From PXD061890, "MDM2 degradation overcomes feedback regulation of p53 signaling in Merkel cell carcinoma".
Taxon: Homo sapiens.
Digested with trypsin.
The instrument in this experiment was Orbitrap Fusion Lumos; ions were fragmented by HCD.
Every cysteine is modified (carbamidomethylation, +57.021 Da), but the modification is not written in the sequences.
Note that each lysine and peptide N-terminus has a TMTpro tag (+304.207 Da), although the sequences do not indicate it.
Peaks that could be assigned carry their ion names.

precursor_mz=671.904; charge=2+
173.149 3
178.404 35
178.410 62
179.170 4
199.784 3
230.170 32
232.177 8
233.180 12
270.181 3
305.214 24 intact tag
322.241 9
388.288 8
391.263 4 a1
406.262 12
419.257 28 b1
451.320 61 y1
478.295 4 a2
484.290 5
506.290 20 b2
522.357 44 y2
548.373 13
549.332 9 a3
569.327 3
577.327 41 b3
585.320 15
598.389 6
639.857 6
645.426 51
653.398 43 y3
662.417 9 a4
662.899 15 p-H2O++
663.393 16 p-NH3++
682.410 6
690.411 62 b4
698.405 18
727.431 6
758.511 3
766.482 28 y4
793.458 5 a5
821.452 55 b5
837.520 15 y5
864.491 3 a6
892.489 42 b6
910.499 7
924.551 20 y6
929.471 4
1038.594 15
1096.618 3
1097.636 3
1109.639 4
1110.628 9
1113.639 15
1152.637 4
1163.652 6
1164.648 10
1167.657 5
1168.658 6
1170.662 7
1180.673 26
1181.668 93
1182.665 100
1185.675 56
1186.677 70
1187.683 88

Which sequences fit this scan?
NSALMAK
Match confidence: 99%